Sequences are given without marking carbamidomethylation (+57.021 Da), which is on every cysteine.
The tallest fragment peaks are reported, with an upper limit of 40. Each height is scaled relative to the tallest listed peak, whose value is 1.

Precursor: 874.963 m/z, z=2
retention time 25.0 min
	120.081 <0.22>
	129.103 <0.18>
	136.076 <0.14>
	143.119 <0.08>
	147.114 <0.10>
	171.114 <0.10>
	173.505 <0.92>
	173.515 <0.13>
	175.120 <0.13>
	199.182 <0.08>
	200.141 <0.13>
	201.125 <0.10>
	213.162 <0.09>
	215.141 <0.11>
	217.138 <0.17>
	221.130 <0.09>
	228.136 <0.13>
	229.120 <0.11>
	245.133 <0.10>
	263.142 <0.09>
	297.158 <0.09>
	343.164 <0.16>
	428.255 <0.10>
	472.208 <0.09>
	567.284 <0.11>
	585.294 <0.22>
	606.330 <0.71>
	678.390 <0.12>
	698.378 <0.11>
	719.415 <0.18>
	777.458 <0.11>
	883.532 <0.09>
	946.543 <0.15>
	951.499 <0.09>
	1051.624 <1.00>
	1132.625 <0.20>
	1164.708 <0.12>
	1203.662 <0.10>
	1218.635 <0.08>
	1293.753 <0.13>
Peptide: IMETAAWNIIPAQYK [very high]
Formula: C81H125N19O22S; Share of listed intensity explained: 30%; Bond coverage: 7 of 14; Protein match: Eukaryotic translation initiation factor 3 subunit C (NIP1, A6ZN26); Measured neutral mass: 1747.911 Da
Assigned peaks: 129.103 y1-H2O, 136.076 imm Y, 147.114 y1, 217.138 a2, 245.133 b2, 297.158 int PAQ, 606.330 y5, 719.415 y6, 946.543 y8, 1132.625 y9, 1203.662 y10

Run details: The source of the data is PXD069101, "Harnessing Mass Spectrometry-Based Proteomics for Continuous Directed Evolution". Origin (species): Saccharomyces cerevisiae. Recorded for this sample: method: nano C18 LC, Orbitrap Fusion DDA, label-free. The proteins were cleaved with trypsin. How were the ions fragmented? By HCD.